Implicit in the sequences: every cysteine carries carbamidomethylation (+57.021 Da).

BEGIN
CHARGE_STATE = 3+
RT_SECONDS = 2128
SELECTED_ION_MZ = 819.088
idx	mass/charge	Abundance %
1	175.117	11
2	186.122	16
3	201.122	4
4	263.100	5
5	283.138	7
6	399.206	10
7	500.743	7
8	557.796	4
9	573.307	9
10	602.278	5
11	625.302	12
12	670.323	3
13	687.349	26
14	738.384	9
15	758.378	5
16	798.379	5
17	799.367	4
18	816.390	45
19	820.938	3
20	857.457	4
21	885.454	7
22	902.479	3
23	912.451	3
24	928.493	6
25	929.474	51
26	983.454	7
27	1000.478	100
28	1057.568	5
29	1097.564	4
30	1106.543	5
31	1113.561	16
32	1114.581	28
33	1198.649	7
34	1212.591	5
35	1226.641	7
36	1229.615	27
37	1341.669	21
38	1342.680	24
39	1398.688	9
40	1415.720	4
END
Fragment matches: 175.12 is y1; 573.31 is y5; 687.35 is y6; 816.39 is y7; 929.47 is y8; 1057.57 is y9; 1114.58 is y10; 557.80 is y10++; 1229.62 is y11; 399.21 is b3; 625.30 is b5; 738.38 is b6; 885.45 is b7; 1000.48 is b8; 500.74 is b8++; 1113.56 is b9; 1226.64 is b10; 1341.67 is b11; 1398.69 is b12; 670.32 is y6-NH3; 798.38 is y7-H2O; 799.37 is y7-NH3; 912.45 is y8-NH3; 1097.56 is y10-NH3; 1212.59 is y11-NH3; 983.45 is b8-NH3; 857.46 is a7; 1198.65 is a10; 186.12 is internal GK; 263.10 is internal FD; 602.28 is internal PELFD; 1342.68 is b11 iso1
Rank 1: NQRPELFDILN[Deamidated]GKIENGQNVR - almost certain
Modified residues: deamidation on N11
Elemental formula: C105H171N33O35
Calculated mass: 2454.2615 Da
Intensity explained: 93%
Cleavages seen: 14 of 20
Source protein: Sulfate adenylyltransferase subunit 2 (Fjoh_1502, A5FJT4)
Position in protein: 160-180
Protein's organism: Flavobacterium johnsoniae
Neutral mass: 2454.242 Da

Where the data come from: The biological source of the sample is Flavobacterium johnsoniae UW101. Recorded for this sample: strain: UW101; material: soluble fraction; extract: SDS-PAGE gel bands, trypsin digest. Protein cleavage by trypsin. Note that the instrument was Orbitrap Fusion Lumos.